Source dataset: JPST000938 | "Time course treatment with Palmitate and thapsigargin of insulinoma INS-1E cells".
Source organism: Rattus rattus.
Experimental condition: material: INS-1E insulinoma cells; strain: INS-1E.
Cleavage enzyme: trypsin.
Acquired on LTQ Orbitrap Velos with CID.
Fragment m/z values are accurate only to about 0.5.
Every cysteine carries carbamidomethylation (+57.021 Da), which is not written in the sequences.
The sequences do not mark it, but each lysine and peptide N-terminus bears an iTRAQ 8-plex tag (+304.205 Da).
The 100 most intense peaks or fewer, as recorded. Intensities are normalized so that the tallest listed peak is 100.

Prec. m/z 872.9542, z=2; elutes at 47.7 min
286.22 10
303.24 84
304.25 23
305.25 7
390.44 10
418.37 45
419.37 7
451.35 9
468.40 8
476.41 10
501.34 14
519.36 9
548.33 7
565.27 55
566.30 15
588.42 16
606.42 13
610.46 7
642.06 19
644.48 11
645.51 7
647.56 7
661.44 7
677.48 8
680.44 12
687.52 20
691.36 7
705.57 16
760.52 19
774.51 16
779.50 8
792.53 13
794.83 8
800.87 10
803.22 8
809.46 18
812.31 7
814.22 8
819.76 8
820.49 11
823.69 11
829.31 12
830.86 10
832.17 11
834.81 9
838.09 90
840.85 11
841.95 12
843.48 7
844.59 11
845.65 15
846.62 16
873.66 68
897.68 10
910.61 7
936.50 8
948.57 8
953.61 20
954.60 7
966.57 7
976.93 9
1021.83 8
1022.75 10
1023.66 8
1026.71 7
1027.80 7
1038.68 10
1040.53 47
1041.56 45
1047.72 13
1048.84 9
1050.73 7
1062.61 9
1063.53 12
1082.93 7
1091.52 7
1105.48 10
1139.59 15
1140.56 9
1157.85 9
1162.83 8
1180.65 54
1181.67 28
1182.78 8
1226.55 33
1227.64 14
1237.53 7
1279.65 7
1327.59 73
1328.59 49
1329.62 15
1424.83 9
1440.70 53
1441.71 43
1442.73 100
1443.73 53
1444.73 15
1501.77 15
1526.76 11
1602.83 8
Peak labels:
286.22,y2-NH3
303.24,y2
390.44,a1 or y6^2
418.37,b1 or y3
501.34,b2-H2O
519.36,b2
548.33,y4-NH3
565.27,y4
566.30,y4+i
588.42,b3-H2O
606.42,b3
677.48,a4
680.44,y5
687.52,b4-H2O
705.57,b4
774.51,b5-H2O
779.50,y6
792.53,b5
936.50,y8-NH3
948.57,b7-H2O
953.61,y8
954.60,y8+i
966.57,b7
1040.53,y9
1047.72,b8-H2O
1048.84,b8-H2O+i
1139.59,y10
1140.56,y10+i
1180.65,b9
1181.67,b9+i
1226.55,y11
1227.64,y11+i
1327.59,y12
1328.59,y12+i
1424.83,b11-H2O
1442.73,b11
1443.73,b11+i
Candidate peptides:
1. LTSVSSSVDFDQR 99%
Theoretical neutral mass: 1743.8946 Da
Explained intensity: 51%
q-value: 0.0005
Order not fixed by the main ion series: F10-D11, Q12-R13